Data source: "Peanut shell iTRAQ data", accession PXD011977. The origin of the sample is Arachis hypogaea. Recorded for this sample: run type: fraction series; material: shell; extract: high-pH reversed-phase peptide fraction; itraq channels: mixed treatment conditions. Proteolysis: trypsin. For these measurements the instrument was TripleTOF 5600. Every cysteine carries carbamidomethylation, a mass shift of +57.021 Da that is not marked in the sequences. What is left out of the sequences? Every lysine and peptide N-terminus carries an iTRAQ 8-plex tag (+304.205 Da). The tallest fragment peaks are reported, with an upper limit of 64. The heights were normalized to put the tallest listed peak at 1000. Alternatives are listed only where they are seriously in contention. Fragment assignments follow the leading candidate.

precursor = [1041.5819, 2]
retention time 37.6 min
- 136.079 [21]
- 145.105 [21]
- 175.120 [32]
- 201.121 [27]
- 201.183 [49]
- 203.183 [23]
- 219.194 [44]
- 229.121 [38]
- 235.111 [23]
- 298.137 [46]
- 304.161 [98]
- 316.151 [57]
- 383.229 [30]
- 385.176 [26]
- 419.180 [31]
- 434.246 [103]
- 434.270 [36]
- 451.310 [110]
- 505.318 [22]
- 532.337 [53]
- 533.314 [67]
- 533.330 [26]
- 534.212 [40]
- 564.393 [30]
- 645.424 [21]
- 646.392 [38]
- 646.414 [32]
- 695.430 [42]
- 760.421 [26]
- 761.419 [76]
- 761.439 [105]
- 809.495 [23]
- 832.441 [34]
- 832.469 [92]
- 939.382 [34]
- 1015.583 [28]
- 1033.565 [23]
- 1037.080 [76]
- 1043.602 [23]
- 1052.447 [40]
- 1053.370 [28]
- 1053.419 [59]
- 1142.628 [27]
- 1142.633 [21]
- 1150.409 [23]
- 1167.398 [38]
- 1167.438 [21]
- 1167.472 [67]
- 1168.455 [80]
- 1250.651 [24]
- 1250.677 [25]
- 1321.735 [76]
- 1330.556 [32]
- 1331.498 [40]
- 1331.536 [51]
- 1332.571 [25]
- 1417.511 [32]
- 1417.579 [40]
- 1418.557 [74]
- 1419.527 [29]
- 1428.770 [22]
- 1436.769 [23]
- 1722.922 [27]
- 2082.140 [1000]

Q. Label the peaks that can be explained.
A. 451.310 -> y1, 564.393 -> y2, 695.430 -> y3, 809.495 -> y4, 1250.677 -> y8, 1321.735 -> y9, 1436.769 -> y10, 533.330 -> b2, 646.414 -> b3, 761.439 -> b4, 832.469 -> b5, 1142.633 -> b8

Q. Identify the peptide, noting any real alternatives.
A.
* EVLDAPNVMNMIK [99%]

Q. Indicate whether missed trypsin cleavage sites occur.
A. It has none.

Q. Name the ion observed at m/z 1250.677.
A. The peak at m/z 1250.677 is assigned to y8, which represents the last 8 residues (PNVMNMIK), charge 1+.

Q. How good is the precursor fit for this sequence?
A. A theoretical m/z of 1041.5810 puts the error at +0.9 ppm.

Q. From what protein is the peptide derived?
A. Protein pelota homolog (Ahy_A09g043953, A0A445BJB4), residues 250 to 262 (not unique: other genes encoding it, 4).